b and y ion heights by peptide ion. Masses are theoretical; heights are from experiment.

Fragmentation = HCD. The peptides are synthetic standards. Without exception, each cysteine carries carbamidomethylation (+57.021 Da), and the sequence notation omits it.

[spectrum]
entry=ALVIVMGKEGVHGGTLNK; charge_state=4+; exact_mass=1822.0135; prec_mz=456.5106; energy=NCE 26
147.113 [6] = y1
185.128 [35] = b2
261.156 [4] = y2
284.197 [4] = b3
363.698 [8] = y7^2+
374.240 [1] = y3
441.743 [3] = y9^2+
443.231 [9] = y13^3+
476.254 [39] = y14^3+
506.265 [3] = y10^2+
513.949 [46] = y15^3+
532.309 [2] = y5
546.971 [71] = y16^3+
570.312 [5] = y11^2+
584.666 [8] = y17^3+
589.330 [13] = y6
598.823 [43] = y12^2+
664.343 [76] = y13^2+
713.877 [100] = y14^2+
726.389 [8] = y7
770.419 [14] = y15^2+
882.479 [5] = y9
1011.522 [4] = y10
1196.638 [2] = y12

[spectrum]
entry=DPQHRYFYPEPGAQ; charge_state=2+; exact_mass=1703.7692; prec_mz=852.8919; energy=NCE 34
147.076 [27] = y1
213.087 [2] = b2
218.114 [19] = y2
275.135 [9] = y3
341.146 [1] = b3
372.188 [100] = y4
472.722 [5] = b7^2+
478.204 [2] = b4
554.254 [11] = b8^2+
598.283 [6] = y6
602.780 [3] = b9^2+
634.306 [4] = b5
667.302 [6] = b10^2+
744.339 [2] = b12^2+
761.346 [3] = y7
797.369 [2] = b6
944.437 [6] = b7
1107.501 [13] = b8
1227.579 [2] = y10
1333.596 [12] = b10
1364.638 [2] = y11

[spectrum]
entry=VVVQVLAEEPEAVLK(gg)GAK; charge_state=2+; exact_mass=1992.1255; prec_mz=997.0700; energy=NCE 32
147.113 [2] = y1
199.144 [47] = b2
275.171 [9] = y3
298.213 [20] = b3
426.271 [57] = b4
517.309 [29] = y4
525.340 [34] = b5
630.393 [32] = y5
638.424 [11] = b6
709.461 [6] = b7
729.462 [8] = y6
800.499 [13] = y7
838.503 [2] = b8
929.541 [5] = y8
967.546 [3] = b9
1026.594 [100] = y9
1155.637 [38] = y10
1284.679 [47] = y11
1355.717 [66] = y12
1468.801 [54] = y13
1567.869 [14] = y14

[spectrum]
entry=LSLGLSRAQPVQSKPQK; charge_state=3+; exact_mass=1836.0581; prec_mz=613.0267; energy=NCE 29
201.123 [27] = b2
371.229 [2] = b4
372.224 [16] = y3
456.269 [14] = y8^2+
463.775 [11] = b9^2+
500.319 [2] = y4
512.301 [2] = b10^2+
587.351 [7] = y5
677.383 [22] = y12^2+
715.410 [19] = y6
733.926 [19] = y13^2+
762.436 [100] = y14^2+
814.478 [4] = y7
818.978 [80] = y15^2+
862.494 [60] = y16^2+
911.531 [18] = y8
926.542 [15] = b9

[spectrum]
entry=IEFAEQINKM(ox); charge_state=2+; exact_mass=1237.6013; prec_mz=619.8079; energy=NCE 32
166.053 [100] = y1
243.134 [53] = b2
294.148 [18] = y2
390.202 [12] = b3
408.191 [25] = y3
461.239 [3] = b4
498.745 [2] = y8^2+
521.275 [11] = y4
590.282 [3] = b5
649.334 [8] = y5
718.341 [4] = b6
778.376 [14] = y6
831.425 [4] = b7
849.413 [15] = y7
945.468 [2] = b8
996.482 [18] = y8
1125.525 [5] = y9

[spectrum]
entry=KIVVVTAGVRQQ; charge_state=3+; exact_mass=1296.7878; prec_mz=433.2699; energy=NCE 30
147.076 [27] = y1
242.186 [4] = b2
265.656 [2] = y4^2+
275.135 [2] = y2
294.167 [3] = y5^2+
320.723 [3] = b6^2+
329.685 [6] = y6^2+
341.255 [10] = b3
431.236 [25] = y3
440.323 [42] = b4
530.305 [18] = y4
539.392 [28] = b5
587.326 [100] = y5
640.439 [8] = b6
658.363 [52] = y6
759.411 [21] = y7
768.498 [3] = b8